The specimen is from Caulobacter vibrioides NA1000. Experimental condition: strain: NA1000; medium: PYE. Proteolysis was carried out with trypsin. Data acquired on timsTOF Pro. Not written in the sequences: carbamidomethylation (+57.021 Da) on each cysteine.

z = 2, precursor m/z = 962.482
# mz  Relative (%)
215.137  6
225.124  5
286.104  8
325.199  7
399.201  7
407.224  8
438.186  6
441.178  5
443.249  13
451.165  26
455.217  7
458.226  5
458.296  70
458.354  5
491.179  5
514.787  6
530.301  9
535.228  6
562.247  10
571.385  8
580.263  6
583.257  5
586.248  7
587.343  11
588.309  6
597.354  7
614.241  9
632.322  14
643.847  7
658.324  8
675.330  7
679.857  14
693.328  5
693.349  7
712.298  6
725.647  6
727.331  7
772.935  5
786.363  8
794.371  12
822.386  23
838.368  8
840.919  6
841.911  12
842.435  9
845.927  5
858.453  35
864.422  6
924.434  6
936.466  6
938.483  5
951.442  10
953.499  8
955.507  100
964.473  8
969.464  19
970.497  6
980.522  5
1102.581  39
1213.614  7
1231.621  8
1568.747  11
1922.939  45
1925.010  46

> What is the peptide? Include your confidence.
ELLSSYQ[Deamidated]FPGDDIPITK
Confidence in the match: 0.99

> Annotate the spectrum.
[(215.137, "a2"), (225.124, "b2-18"), (443.249, "b4"), (458.296, "y4"), (571.385, "y5"), (675.330, "b6-18"), (693.349, "b6"), (822.386, "b7"), (858.453, "y8"), (938.483, "y9-17"), (951.442, "b8-18"), (955.507, "y9"), (969.464, "b8"), (1102.581, "y10"), (1213.614, "y11-18"), (1231.621, "y11"), (1568.747, "y14")]